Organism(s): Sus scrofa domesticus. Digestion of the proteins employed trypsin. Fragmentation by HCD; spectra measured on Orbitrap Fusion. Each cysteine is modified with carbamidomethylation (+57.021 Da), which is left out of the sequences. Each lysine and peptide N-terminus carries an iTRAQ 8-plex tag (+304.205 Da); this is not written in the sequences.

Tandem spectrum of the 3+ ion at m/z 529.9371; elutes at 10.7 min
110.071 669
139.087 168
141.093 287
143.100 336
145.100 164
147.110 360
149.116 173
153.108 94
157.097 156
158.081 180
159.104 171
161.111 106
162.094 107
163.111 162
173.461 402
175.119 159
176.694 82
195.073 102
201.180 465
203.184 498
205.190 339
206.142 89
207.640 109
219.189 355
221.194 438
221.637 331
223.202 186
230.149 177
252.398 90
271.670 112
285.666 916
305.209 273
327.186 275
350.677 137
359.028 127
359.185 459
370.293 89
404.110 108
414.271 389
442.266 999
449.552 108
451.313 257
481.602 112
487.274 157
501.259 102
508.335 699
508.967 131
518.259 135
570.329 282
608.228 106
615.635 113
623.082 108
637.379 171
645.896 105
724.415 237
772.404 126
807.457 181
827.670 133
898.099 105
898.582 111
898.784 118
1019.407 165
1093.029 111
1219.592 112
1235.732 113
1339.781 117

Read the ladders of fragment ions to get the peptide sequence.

The 3+ precursor ion, m/z 529.9371, has neutral mass 1586.789 Da.

y ladder, starting at 19.018 for water plus a proton, read from the C-terminus:
y1 451.313: +432.295 = K(+304.21)
y2 508.335: +57.022 = G
y3 637.379: +129.044 = E
y4 724.415: +87.036 = S
Whole peptide (MH+) minus the last y ion: 863.38 = residues left unassigned

The b-ion series, read from the N-terminus, with a start of 1.007 (one proton):
b1 442.266: +441.259 = H with the terminal +304.21
b2 570.329: +128.063 = Q

b 570.329 plus y 724.415 differs from the neutral mass plus two protons by 294.06 = a gap consistent with M(+15.99) + M(+15.99)

Result: HQ[gap 294.06]SEGK, incomplete where a mass is shown.

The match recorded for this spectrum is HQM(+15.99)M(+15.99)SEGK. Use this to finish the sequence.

294.06 = M(+15.99)M(+15.99) (calculated 294.071)
Its calculated mass is 1586.801 Da, and the precursor gives 1586.789.

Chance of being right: 0.99
Assignments: immonium H = 110.071; b1++ = 221.637; b2++ = 285.666; intact tag = 305.209; b3-NH3++ = 350.677; b3++ = 359.185; a1 = 414.271; b1 = 442.266; y1 = 451.313; y2 = 508.335; b2 = 570.329; y3 = 637.379; y4 = 724.415